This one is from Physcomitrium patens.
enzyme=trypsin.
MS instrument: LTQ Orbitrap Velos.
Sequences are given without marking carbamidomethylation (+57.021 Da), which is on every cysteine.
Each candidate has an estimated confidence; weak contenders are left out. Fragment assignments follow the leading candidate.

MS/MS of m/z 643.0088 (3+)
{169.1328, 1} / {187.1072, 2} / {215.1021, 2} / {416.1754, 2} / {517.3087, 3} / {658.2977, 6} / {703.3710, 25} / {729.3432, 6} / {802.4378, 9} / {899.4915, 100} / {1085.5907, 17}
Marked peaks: y5 at 517.3087 | y7 at 703.3710 | y8 at 802.4378 | y9 at 899.4915 | y11 at 1085.5907 | b2 at 215.1021 | b7 at 658.2977 | b8 at 729.3432 | a2 at 187.1072
Match: DVVDTGAALSVPVGEATLGR
Estimated probability: 90%
Close rivals: none
Mods: none; Formula: C82H139N23O30; Bonds covered: 8 of 19; Species: Physcomitrium patens; Order taken from the database: D1-V2, V3-A7, S10-V11, G14-E15, A16-R20